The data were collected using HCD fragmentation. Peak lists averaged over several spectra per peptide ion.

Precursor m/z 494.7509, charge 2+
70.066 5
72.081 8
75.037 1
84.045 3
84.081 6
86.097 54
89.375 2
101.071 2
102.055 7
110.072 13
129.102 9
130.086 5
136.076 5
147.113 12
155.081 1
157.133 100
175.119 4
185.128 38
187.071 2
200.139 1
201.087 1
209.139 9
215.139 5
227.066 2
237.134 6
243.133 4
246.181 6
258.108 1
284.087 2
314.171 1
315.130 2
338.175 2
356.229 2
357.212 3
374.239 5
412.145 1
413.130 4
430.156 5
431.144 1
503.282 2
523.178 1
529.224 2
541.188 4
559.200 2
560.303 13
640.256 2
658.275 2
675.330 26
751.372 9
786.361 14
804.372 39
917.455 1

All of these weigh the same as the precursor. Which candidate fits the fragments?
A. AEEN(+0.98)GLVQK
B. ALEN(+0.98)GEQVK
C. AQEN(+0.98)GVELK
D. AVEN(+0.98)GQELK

B

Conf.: confident, 99%
Fragment matches: 72.081: imm V | 84.045: imm E-H2O | 84.081: imm K-NH3 | 86.097: imm L/I | 101.071: imm Q | 102.055: imm E | 129.102: y1-H2O | 130.086: y1-NH3 | 147.113: y1 | 157.133: a2 | 185.128: b2 | 187.071: internal GE | 215.139: internal LE-CO | 243.133: internal LE | 246.181: y2 | 258.108: internal EQ | 314.171: b3 | 315.130: internal GEQ | 356.229: y3-H2O | 357.212: y3-NH3 | 374.239: y3 | 430.156: internal N(+0.98)GEQ | 431.144: internal EN(+0.98)GE | 503.282: y4 | 560.303: y5 | 675.330: y6 | 786.361: y7-H2O | 804.372: y7 | 917.455: y8